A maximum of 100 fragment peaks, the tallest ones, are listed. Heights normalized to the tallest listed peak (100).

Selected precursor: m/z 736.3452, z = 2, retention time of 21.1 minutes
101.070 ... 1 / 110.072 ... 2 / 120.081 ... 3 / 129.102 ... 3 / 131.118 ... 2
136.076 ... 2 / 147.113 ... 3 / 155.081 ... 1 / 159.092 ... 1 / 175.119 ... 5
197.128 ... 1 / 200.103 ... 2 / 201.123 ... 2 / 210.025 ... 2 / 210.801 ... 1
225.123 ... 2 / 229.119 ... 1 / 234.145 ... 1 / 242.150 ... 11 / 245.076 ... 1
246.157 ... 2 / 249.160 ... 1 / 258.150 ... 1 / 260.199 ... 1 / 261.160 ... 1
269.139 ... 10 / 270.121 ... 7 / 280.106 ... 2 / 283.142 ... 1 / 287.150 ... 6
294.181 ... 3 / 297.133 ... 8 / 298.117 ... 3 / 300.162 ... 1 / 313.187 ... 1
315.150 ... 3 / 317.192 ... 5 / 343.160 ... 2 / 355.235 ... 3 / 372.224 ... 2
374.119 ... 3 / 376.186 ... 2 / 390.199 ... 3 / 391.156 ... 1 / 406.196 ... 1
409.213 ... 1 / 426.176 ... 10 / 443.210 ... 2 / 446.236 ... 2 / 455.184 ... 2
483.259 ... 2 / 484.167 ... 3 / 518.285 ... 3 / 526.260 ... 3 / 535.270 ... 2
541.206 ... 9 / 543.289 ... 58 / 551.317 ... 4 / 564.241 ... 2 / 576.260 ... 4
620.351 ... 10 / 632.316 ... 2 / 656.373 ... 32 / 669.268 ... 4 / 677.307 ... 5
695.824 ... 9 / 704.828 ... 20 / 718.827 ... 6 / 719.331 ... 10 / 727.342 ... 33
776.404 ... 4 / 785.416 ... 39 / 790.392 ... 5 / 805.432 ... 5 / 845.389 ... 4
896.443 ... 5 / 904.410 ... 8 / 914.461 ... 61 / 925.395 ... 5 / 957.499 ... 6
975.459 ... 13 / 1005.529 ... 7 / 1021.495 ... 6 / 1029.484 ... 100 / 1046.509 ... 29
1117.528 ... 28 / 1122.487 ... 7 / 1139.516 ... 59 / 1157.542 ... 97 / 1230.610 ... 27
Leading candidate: QWQDEELPEAAR (99%)
PTMs: none | Formula: C63H94N18O23 | Calculated mass: 1470.6739 Da | Error: +1.3 ppm | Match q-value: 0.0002 | Protein match: Uncharacterized protein (PPAR00522_LOCUS8261, A0A7S0UTY0) | Observed mass: 1470.676 Da | Order taken from the database: Q1-W2
Explained peaks: 1029.484 [y9], 1157.542 [y10], 914.461 [y8], 543.289 [y5], 785.416 [y7], 727.342 [p-18^2+], 656.373 [y6], 426.176 [b3-17], 541.206 [b4-17], 297.133 [b2-18], 287.150 [a2], 175.119 [y1], 317.192 [y3], 896.443 [y8-18], 669.268 [b5-18], 526.260 [y5-17], 298.117 [b2-17], 374.119 [internal DEE], 246.157 [y2], 446.236 [y4], 159.092 [imm(W)], 101.070 [a1], 245.076 [internal DE]

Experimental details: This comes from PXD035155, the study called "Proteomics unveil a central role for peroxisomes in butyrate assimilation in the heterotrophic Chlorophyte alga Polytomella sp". Source species: Polytomella sp. SAG 198.80. Conditions of this sample: strain: SAG 198.80; material: cells; medium: HBP medium with butyrate (1 gC/L); time: exponential growth phase. Digested with trypsin. Recorded on Q Exactive HF.